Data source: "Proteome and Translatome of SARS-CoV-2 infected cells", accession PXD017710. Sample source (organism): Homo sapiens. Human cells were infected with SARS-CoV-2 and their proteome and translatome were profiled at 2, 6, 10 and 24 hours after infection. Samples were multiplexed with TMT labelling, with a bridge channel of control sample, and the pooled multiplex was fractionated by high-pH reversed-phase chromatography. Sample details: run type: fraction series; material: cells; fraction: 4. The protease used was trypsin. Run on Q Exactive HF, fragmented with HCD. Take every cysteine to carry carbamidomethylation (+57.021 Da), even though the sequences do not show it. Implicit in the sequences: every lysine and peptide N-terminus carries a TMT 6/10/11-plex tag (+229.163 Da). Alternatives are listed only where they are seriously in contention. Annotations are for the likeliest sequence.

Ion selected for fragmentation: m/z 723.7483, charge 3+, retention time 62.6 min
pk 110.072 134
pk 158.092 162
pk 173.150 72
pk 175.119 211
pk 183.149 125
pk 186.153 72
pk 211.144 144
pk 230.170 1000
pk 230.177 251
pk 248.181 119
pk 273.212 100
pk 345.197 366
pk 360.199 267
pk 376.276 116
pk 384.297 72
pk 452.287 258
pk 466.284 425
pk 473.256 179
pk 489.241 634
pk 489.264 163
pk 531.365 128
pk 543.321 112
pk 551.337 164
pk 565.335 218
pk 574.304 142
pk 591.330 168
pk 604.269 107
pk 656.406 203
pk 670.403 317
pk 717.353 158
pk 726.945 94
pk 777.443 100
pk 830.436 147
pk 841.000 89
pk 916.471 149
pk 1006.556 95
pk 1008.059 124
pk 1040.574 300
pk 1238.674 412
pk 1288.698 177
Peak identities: 175.12 y1; 360.20 y3; 489.24 y4; 604.27 y5; 717.35 y6; 830.44 y7; 1040.57 y9; 1238.67 y11; 345.20 b1; 473.26 b2; 574.30 b3; 466.28 b4(2+); 565.34 b6(2+); 670.40 b8(2+); 726.95 b9(2+); 841.00 b11(2+); 158.09 y1-NH3; 183.15 PL-CO internal; 211.14 PL internal; 230.17 cleaved tag
Top hit: DQTKPTPLILDEQGR (almost certain, 99%)
Modifications: only the fixed ones; Molecular formula: C89[13C]8H163N23[15N]2O30; Backbone bonds with an ion: 11 of 14; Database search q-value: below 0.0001; Measured neutral mass: 2168.223 Da